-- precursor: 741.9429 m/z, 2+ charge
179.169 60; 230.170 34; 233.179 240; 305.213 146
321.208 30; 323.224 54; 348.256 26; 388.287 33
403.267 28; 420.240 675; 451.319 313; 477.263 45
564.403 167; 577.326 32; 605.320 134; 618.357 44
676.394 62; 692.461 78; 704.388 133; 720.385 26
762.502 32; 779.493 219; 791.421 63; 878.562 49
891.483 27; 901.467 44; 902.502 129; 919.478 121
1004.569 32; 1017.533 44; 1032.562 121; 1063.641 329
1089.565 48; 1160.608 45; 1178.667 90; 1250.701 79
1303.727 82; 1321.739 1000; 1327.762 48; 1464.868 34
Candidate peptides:
* (tmtpro)-N(deam)GQVSQLK(tmtpro) [99%]
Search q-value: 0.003; Neutral mass: 1481.871 Da
Matched peaks:
451.319	y1
564.403	y2
692.461	y3
779.493	y4
878.562	y5
1063.641	y7
420.240	b1
477.263	b2
605.320	b3
704.388	b4
791.421	b5
919.478	b6
1032.562	b7
901.467	b6-H2O
577.326	a3
676.394	a4
891.483	a6
1004.569	a7
305.213	intact tag

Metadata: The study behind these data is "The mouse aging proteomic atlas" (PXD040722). Organism: Mus musculus. Sample conditions: strain: C57BL/6J; genotype: wild type; mixed in run: ages 6, 15, 24 and 30 months. Proteolysis was carried out with trypsin. Acquired on Orbitrap Fusion Lumos.